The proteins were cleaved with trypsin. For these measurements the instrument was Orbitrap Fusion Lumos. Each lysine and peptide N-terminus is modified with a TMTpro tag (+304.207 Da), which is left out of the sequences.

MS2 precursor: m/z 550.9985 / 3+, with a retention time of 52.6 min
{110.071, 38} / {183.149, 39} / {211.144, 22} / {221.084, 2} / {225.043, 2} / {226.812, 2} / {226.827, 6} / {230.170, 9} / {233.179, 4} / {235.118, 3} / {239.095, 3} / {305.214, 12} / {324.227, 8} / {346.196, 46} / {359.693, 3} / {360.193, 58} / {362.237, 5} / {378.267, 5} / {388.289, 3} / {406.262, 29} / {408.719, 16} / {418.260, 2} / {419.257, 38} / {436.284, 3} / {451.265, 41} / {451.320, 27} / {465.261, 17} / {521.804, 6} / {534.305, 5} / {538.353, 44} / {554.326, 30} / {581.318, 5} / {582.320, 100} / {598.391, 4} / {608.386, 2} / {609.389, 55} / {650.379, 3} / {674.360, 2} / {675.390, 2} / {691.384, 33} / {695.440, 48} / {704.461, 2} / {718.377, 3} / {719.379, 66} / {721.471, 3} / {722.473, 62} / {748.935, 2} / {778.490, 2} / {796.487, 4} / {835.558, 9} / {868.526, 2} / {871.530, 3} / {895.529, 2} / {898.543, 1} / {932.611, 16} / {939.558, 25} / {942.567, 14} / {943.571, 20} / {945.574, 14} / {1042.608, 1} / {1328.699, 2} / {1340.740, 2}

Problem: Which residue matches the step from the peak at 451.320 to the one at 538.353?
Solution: Measured gap 87.033 versus residue mass 87.032: a match to serine (S).

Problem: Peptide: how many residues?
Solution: 9 residues in total.

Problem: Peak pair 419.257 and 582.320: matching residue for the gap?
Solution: The gap is 163.063, which matches tyrosine (Y), residue mass 163.063.

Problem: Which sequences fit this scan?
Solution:
  NYHPILASK, probability 99%

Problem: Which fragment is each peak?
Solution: imm(H) (110.071), PI-CO internal (183.149), PI internal (211.144), HP internal (235.118), tag ion (305.214), PIL internal (324.227), b3^2 (360.193), b4^2 (408.719), b1 (419.257), y1 (451.320), b5^2 (465.261), b6^2 (521.804), y2 (538.353), a2 (554.326), b2 (582.320), y3 (609.389), a3 (691.384), y4-H2O (704.461), b3 (719.379), y4 (722.473), y5 (835.558), y6 (932.611), b6 (1042.608)